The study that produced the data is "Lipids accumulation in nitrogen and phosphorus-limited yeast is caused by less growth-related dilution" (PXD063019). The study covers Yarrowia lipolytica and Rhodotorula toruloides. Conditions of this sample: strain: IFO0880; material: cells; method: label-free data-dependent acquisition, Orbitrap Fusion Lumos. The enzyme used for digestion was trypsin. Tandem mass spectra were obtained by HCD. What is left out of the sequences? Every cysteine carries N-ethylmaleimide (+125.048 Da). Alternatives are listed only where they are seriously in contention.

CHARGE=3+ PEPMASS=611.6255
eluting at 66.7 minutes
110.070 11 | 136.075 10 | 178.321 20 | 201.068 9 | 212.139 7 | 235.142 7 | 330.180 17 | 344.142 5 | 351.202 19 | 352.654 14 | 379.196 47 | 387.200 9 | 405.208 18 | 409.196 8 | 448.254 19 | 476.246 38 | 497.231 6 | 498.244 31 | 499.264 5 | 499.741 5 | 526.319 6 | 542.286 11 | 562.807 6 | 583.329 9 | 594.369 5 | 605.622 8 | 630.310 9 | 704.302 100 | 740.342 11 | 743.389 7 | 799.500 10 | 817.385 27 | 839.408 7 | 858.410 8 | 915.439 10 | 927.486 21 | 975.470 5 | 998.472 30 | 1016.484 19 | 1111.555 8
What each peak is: 405.208 [y_3+ +TER] | 476.246 [y_4+ +A] | 704.302 [y_5+ +C] | 352.654 [y_5++] | 817.385 [y_6+ +L] | 409.196 [y_6++] | 499.264 [b_4+] | 630.310 [b_5+ +M] | 743.389 [b_6+ +L] | 858.410 [b_7+ +N[+0.9840]] | 915.439 [b_8+ +G] | 1016.484 [b_9+ +T] | 387.200 [y_3-H2O+] | 344.142 [y_5-NH3++] | 998.472 [b_9-H2O+] | 499.741 [b_9-H2O++] | 1111.555 [b_10-H2O+] | 235.142 [a_2+] | 605.622 [precursor-H2O+++] | 110.070 [H immonium] | 136.075 [Y immonium]
Ranked matches:
  VYVHMLN[+0.9840]GTLCATER (0.99)
PTMs: deamidation on N7
Theoretical neutral mass: 1831.8597 Da
Mass error: -2.7 ppm
Bonds covered: 9 of 14
Neutral mass: 1831.855 Da
Order taken from the database: V1-H4, T13-R15